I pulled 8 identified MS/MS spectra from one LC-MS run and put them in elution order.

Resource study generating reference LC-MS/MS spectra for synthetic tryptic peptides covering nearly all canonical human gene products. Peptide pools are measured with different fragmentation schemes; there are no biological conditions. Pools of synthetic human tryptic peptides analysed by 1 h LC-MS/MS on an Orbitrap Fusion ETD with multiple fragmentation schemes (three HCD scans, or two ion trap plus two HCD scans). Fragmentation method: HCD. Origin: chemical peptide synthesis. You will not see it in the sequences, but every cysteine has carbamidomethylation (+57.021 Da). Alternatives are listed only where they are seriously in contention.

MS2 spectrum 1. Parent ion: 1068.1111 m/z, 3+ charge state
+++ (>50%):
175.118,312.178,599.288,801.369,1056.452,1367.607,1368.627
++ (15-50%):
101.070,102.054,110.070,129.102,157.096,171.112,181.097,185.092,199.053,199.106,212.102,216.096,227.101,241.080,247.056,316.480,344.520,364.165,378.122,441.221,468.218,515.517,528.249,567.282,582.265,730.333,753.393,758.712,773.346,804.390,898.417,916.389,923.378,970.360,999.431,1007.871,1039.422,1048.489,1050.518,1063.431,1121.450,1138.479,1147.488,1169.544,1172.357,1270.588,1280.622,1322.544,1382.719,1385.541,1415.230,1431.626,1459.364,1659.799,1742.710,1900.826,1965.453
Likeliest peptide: CMEPSPERPACSQQEPTLGMDAMASEHR (0.90)
Ion assignments: 175.118 [y1], 312.178 [y2], 441.221 [y3], 528.249 [y4], 599.288 [y5], 730.333 [y6], 801.369 [y7], 916.389 [y8], 582.265 [y5-17], 970.360 [b8-17], 1138.479 [b10-17], 1385.541 [b12-17], 101.070 [Q immonium], 102.054 [E immonium], 110.070 [H immonium]

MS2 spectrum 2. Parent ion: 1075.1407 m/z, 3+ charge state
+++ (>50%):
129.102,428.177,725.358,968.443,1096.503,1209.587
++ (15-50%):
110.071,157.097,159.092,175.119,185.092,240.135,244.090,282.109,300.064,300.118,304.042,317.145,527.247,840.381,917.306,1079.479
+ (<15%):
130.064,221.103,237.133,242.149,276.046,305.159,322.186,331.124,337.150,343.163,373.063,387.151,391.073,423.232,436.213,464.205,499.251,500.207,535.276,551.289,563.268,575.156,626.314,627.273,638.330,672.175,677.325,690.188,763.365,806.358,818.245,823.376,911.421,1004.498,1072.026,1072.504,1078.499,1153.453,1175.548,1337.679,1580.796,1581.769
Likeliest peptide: CCSPSDQVVHMGWVNEKLQGADSSQTFR (0.90)
Ion assignments: 175.119 [y1], 322.186 [y2], 423.232 [y3], 551.289 [y4], 638.330 [y5], 725.358 [y6], 840.381 [y7], 911.421 [y8], 968.443 [y9], 1096.503 [y10], 1209.587 [y11], 1337.679 [y12], 305.159 [y2-17], 1078.499 [y10-18], 1079.479 [y10-17], 818.245 [b7-17], 917.306 [b8-17], 1153.453 [b10-17], 157.097 [internal-SP-28], 185.092 [internal-SP], 237.133 [internal-VH], 242.149 [internal-LQ], 282.109 [internal-PSD-18], 300.118 [internal-PSD], 317.145 [internal-SQT], 331.124 [internal-SDQ], 343.163 [internal-DQV], 387.151 [internal-SPSD], 428.177 [internal-PSDQ], 527.247 [internal-PSDQV], 626.314 [internal-PSDQVV], 110.071 [H immonium], 159.092 [W immonium]

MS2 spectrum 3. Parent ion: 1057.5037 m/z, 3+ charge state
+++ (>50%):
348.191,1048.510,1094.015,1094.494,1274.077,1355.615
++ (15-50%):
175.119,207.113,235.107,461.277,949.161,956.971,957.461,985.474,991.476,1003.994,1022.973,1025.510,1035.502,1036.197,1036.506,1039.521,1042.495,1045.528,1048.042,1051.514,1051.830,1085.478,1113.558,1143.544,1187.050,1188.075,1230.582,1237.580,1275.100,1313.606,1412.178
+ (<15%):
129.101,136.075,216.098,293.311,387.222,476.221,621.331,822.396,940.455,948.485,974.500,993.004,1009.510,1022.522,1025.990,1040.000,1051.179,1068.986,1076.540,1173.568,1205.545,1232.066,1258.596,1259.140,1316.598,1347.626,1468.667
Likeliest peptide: AYLIYSSSVAAGAQSGIEECKYQFAWDR (0.90)
Ion assignments: 175.119 [y1], 476.221 [y3], 822.396 [y6], 1113.558 [y8], 1022.973 [y17^2], 1094.015 [y19^2], 1143.544 [y20^2], 1187.050 [y21^2], 1230.582 [y22^2], 1274.077 [y23^2], 1355.615 [y24^2], 1412.178 [y25^2], 235.107 [b2], 348.191 [b3], 461.277 [b4], 1085.478 [y19-17^2], 207.113 [a2], 1051.514 [parent-18^3], 1051.830 [parent-17^3], 216.098 [internal-QS], 136.075 [Y immonium]

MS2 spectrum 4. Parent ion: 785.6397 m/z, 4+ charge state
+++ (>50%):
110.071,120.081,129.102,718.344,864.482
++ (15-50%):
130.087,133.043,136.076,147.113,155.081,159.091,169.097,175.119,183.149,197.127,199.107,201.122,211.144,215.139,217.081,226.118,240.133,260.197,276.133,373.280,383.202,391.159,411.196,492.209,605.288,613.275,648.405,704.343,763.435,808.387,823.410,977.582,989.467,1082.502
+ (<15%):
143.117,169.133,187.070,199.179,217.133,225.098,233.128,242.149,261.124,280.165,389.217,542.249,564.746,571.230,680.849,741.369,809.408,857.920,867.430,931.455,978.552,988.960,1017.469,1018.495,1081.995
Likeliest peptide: VSSHCNEGTRPPLPLSEDGEITDFQLLK (0.99)
Ion assignments: 147.113 [y1], 260.197 [y2], 373.280 [y3], 648.405 [y5], 763.435 [y6], 864.482 [y7], 411.196 [b4], 571.230 [b5], 564.746 [b10^2], 613.275 [b11^2], 718.344 [b13^2], 823.410 [b15^2], 931.455 [b17^2], 988.960 [b18^2], 1017.469 [b19^2], 1081.995 [b20^2], 129.102 [y1-18], 130.087 [y1-17], 169.097 [b2-18], 857.920 [b16-18^2], 383.202 [a4], 183.149 [internal-PL-28], 187.070 [internal-EG], 197.127 [internal-IT-18], 201.122 [internal-LS], 211.144 [internal-PL], 215.139 [internal-IT], 217.081 [internal-SE], 225.098 [internal-SH], 242.149 [internal-QL], 276.133 [internal-FQ], 389.217 [internal-FQL], 391.159 [internal-DFQ], 492.209 [internal-TDFQ], 542.249 [internal-PLSED], 110.071 [H immonium], 120.081 [F immonium], 133.043 [C(cam) immonium], 989.467 [b18^2 13C], 1082.502 [b20^2 13C]

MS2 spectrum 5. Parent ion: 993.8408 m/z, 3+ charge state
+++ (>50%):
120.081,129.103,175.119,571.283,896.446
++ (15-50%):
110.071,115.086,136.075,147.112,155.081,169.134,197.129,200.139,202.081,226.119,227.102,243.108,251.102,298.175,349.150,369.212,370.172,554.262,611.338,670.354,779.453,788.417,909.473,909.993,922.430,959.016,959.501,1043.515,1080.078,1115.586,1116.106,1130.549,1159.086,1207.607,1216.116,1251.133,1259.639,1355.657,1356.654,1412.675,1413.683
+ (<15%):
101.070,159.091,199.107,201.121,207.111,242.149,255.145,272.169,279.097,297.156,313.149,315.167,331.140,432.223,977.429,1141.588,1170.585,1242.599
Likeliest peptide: FSNLSNSAGNAVLEALENSQHPARLSPR (0.90)
Ion assignments: 175.119 [y1], 272.169 [y2], 788.417 [y14^2], 909.473 [y16^2], 959.016 [y17^2], 1080.078 [y20^2], 1115.586 [y21^2], 1159.086 [y22^2], 1216.116 [y23^2], 1259.639 [y24^2], 349.150 [b3], 255.145 [y2-17], 779.453 [y7-17], 1207.607 [y23-17^2], 1251.133 [y24-17^2], 331.140 [b3-18], 207.111 [a2], 243.108 [internal-AGN], 297.156 [internal-SNL-18], 298.175 [internal-LSP], 315.167 [internal-SNL], 101.070 [Q immonium], 110.071 [H immonium], 120.081 [F immonium]

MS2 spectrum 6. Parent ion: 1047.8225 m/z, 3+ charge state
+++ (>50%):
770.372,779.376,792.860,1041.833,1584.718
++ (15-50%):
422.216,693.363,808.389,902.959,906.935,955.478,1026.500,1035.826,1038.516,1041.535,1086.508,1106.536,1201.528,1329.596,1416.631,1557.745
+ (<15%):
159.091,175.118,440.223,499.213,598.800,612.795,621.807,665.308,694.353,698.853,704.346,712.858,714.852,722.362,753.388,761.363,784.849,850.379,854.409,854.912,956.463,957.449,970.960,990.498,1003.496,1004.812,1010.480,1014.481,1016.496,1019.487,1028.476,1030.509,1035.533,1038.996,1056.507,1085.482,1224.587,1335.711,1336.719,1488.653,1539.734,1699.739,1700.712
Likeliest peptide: EPGRPGKGNYWSLDPASQDMFDNGSFLR (0.99)
Ion assignments: 175.118 [y1], 693.363 [y6], 808.389 [y7], 955.478 [y8], 1086.508 [y9], 1201.528 [y10], 1329.596 [y11], 1416.631 [y12], 1584.718 [y14], 792.860 [y14^2], 1699.739 [y15], 850.379 [y15^2], 1004.812 [y27^3], 440.223 [b4], 1056.507 [b10], 621.807 [b11^2], 665.308 [b12^2], 1557.745 [b14], 779.376 [b14^2], 906.935 [b17^2], 970.960 [b18^2], 1028.476 [b19^2], 422.216 [b4-18], 1038.516 [b10-18], 1224.587 [b11-18], 612.795 [b11-18^2], 712.858 [b13-18^2], 1539.734 [b14-18], 770.372 [b14-18^2], 854.409 [b16-18^2], 854.912 [b16-17^2], 1019.487 [b19-18^2], 1085.482 [b20-17^2], 1041.833 [parent-18^3], 499.213 [internal-PASQD], 159.091 [W immonium]

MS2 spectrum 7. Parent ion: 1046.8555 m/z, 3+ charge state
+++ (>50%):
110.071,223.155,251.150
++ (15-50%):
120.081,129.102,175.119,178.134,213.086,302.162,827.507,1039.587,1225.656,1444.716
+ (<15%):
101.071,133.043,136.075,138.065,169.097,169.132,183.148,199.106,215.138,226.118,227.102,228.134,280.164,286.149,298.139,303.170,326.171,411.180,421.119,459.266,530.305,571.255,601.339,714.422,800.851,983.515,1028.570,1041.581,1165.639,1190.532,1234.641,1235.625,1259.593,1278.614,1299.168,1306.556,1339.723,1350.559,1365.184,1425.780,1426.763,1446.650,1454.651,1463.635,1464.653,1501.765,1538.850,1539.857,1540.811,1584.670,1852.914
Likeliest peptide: HLCMECLGTRLNDISLGEPDLLAAGVQR (0.99)
Ion assignments: 175.119 [y1], 459.266 [y4], 530.305 [y5], 601.339 [y6], 714.422 [y7], 827.507 [y8], 1039.587 [y10], 1225.656 [y12], 1425.780 [y14], 1538.850 [y15], 1234.641 [y23^2], 1299.168 [y24^2], 1444.716 [y26^2], 251.150 [b2], 411.180 [b3], 800.851 [b13^2], 286.149 [y2-17], 223.155 [a2], 199.106 [internal-EP-28], 213.086 [internal-PD], 227.102 [internal-EP], 228.134 [internal-LN], 326.171 [internal-PDL], 421.119 [internal-CME], 101.071 [Q immonium], 110.071 [H immonium], 133.043 [C(cam) immonium], 1539.857 [y15 13C]

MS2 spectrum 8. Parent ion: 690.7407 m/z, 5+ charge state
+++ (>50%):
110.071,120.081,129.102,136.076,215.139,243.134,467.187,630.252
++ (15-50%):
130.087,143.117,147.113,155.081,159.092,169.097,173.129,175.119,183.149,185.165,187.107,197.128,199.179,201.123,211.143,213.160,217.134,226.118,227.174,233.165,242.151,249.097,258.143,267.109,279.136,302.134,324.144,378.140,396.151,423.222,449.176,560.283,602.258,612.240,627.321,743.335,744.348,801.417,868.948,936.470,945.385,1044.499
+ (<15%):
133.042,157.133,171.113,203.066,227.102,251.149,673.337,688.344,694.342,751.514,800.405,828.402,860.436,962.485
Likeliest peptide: EHEAYLSDVIELQWHLEDKANQLQHFEK (0.90)
Ion assignments: 147.113 [y1], 423.222 [y3], 560.283 [y4], 688.344 [y5], 801.417 [y6], 800.405 [y13^2], 868.948 [y14^2], 267.109 [b2], 396.151 [b3], 467.187 [b4], 630.252 [b5], 743.335 [b6], 945.385 [b8], 129.102 [y1-18], 130.087 [y1-17], 258.143 [y2-18], 860.436 [y14-17^2], 249.097 [b2-18], 378.140 [b3-18], 449.176 [b4-18], 612.240 [b5-18], 602.258 [a5], 173.129 [internal-LS-28], 185.165 [internal-VI-28], 201.123 [internal-LS], 203.066 [internal-SD], 213.160 [internal-VI], 215.139 [internal-IE-28], 242.151 [internal-LQ], 243.134 [internal-IE], 251.149 [internal-HL], 302.134 [internal-SDV], 324.144 [internal-WH], 110.071 [H immonium], 120.081 [F immonium], 136.076 [Y immonium], 159.092 [W immonium]